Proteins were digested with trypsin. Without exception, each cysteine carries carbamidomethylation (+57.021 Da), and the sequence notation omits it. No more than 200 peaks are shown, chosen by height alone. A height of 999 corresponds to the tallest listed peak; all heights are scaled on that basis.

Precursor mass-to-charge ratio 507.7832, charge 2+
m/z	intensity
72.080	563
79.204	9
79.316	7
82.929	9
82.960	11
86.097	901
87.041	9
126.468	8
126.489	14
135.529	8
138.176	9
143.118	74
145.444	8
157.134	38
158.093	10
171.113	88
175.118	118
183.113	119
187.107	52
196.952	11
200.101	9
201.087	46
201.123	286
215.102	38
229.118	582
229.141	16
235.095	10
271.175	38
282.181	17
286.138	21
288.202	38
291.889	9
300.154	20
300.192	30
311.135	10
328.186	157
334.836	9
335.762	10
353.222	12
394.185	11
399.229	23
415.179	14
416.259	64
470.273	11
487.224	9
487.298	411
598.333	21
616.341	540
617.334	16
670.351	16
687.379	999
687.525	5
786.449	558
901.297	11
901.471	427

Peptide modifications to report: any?
No modifications to list.

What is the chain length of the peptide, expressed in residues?
The peptide has 9 residues.

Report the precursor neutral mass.
1013.552 Da, calculated as (m/z − 1.00728) × 2.

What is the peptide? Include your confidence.
IDVAEAQLR
Certainty: very strong

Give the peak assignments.
y1: 175.118
y2: 288.202
y3: 416.259
y4: 487.298
y5: 616.341
y6: 687.379
y7: 786.449
y8: 901.471
b2: 229.118
b3: 328.186
y1-NH3: 158.093
y2-NH3: 271.175
y4-NH3: 470.273
y5-H2O: 598.333
y6-NH3: 670.351
a2: 201.123
a3: 300.192
internal VA-CO: 143.118
internal VA: 171.113
internal DV-CO: 187.107
internal AQ: 200.101
internal AE: 201.087
internal DV: 215.102
internal DVA: 286.138
internal VAE: 300.154
internal DVAE: 415.179
immonium V: 72.080
immonium L/I: 86.097

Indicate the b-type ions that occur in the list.
b2 and b3.

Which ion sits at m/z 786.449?
m/z 786.449 is identified as y7, representing the last 7 residues (VAEAQLR), charge 1+.